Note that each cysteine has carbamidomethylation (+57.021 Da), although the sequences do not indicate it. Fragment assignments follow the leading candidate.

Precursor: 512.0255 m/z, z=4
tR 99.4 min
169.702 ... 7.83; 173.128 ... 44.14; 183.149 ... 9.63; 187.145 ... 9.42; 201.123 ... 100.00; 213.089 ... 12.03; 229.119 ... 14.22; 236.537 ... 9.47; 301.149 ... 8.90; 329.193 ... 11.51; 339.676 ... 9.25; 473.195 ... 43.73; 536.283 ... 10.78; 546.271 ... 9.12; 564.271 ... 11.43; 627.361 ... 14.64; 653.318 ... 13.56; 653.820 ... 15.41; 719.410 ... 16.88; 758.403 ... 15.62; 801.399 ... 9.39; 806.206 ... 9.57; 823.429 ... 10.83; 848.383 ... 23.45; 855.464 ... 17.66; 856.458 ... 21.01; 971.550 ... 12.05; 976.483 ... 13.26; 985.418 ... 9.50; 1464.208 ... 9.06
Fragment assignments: {"y6": 719.410, "y13^2": 758.403, "b2 +LS": 201.123, "a2": 173.128}
Candidate peptides:
1) LSSLEDDPLKDLPAEFKK, possible

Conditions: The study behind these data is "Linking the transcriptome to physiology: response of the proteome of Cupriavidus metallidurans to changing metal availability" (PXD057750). Sample source (organism): Cupriavidus metallidurans CH34. Experimental condition: medium: Tris-buffered mineral salt medium with sodium gluconate. Protein digestion was performed with trypsin. Instrument = Orbitrap Exploris 480; fragmentation = HCD.